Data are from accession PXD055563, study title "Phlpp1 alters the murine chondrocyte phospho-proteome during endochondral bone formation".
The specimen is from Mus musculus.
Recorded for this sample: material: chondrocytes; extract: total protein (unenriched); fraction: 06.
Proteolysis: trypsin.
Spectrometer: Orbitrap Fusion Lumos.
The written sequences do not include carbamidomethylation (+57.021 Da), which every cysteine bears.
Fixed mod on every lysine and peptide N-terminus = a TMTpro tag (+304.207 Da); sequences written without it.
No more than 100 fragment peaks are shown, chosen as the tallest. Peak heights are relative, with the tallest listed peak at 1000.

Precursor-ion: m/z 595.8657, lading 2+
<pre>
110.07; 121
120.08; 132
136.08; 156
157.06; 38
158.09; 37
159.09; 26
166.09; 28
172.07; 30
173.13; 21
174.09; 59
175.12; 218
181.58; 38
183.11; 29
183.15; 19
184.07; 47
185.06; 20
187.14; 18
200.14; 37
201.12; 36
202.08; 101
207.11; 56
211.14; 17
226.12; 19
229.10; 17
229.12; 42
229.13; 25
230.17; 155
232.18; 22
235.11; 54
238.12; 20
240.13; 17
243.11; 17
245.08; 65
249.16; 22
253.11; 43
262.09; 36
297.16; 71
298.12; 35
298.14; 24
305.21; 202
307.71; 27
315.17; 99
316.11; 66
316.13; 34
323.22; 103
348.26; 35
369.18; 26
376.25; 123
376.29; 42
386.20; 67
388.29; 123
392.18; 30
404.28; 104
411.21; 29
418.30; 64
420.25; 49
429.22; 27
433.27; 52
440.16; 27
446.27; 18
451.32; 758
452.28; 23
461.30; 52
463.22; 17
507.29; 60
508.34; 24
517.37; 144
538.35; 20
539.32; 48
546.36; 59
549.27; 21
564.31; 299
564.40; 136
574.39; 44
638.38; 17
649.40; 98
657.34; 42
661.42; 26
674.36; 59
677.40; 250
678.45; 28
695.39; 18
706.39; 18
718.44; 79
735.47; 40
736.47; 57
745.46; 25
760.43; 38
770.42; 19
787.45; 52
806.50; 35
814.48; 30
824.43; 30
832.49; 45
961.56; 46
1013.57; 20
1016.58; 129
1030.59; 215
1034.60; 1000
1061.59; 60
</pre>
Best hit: VLPMSIAR
Conf.: fairly high
Molecular formula: C47[13C]7H96N12[15N]2O13S; Mass error: -0.8 ppm; Matched intensity: 14%; Backbone bonds with an ion: 5 of 7
Interpreted peaks:
158.09 y_1-NH3
175.12 y_1
229.13 y_2-NH3
305.21 cleaved tag
376.29 a_1
404.28 b_1
446.27 y_4
517.37 b_2
657.34 y_6-NH3
674.36 y_6
745.46 b_4
770.42 y_7-NH3
787.45 y_7
814.48 b_5-H2O
832.49 b_5